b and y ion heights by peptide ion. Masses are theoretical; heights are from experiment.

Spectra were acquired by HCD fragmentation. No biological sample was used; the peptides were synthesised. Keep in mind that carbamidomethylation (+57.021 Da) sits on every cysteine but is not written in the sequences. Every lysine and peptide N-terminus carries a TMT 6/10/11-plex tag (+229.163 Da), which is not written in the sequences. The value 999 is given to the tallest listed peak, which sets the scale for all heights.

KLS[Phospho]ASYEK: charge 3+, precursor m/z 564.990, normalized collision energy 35
294.218 769 b1²⁺
334.694 60 y3²⁺
350.760 719 b2²⁺
376.276 999 y1
434.259 120 b3²⁺
469.777 70 b4²⁺
505.318 769 y2
587.428 130 b1
659.346 100 b7²⁺
668.382 629 y3
755.414 539 y4
826.451 629 y5

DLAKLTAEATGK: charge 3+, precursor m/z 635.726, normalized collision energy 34
345.197 590 b1
376.276 227 y1
433.297 500 y2
443.792 409 b4²⁺
458.281 182 b2
500.334 545 b5²⁺
529.318 182 b3
534.345 500 y3
550.858 726 b6²⁺
586.376 545 b7²⁺
605.382 681 y4
650.897 999 b8²⁺
686.416 500 b9²⁺
688.929 136 y9²⁺
724.448 227 y10²⁺
734.425 318 y5
736.940 227 b10²⁺
765.451 45 b11²⁺
780.990 318 y11²⁺
805.462 318 y6
906.509 272 y7
1019.593 136 y8

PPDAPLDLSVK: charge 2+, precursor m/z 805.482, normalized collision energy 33
327.223 40 b1
376.276 350 y1
475.344 110 y2
539.303 999 b3
562.376 120 y3
610.340 200 b4
675.460 380 y4
707.393 10 b5
790.487 60 y5
820.477 30 b6
903.571 10 y6
935.504 200 b7
1000.624 140 y7
1048.588 20 b8
1071.661 290 y8
1135.620 30 b9
1186.688 10 y9
1234.688 30 b10
1283.741 80 y10

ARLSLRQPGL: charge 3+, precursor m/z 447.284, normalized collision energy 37
132.102 306 y1
189.123 143 y2
229.158 571 b2²⁺
285.700 41 b3²⁺
286.176 652 y3
301.207 163 b1
329.216 163 b4²⁺
385.758 245 b5²⁺
457.308 41 b2
463.809 999 b6²⁺
520.322 245 y9²⁺
570.336 163 y5
683.420 102 y6
770.452 184 y7
883.536 102 y8

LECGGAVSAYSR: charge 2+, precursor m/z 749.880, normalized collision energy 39
175.119 999 y1
262.151 238 y2
343.254 856 b1
425.214 143 y3
472.297 619 b2
496.251 143 y4
583.283 190 y5
632.328 166 b3
682.352 95 y6
689.349 119 b4
746.370 500 b5
753.389 71 y7
810.410 95 y8
817.408 880 b6
867.432 238 y9
916.476 285 b7
1003.508 238 b8
1027.463 404 y10
1074.545 190 b9
1156.505 404 y11
1237.608 48 b10
1324.641 119 b11

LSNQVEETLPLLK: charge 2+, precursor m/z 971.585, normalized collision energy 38
343.254 390 b1
376.276 769 y1
430.286 190 b2
489.360 360 y2
544.329 180 b3
602.444 50 y3
672.388 420 b4
699.497 999 y4
771.456 230 b5
812.581 120 y5
900.499 210 b6
913.628 90 y6
1029.541 200 b7
1042.671 70 y7
1130.589 260 b8
1171.714 100 y8
1243.673 190 b9
1270.782 40 y9
1340.726 10 b10
1453.810 30 b11
1512.883 10 y11
1566.894 20 b12
1599.916 20 y12

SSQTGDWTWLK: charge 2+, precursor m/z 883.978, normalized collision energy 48
317.202 649 b1
376.276 679 y1
404.234 490 b2
489.360 350 y2
532.293 420 b3
633.341 140 b4
675.439 160 y3
690.362 120 b5
776.487 70 y4
805.389 999 b6
962.566 20 y5
991.468 90 b7
1092.516 40 b8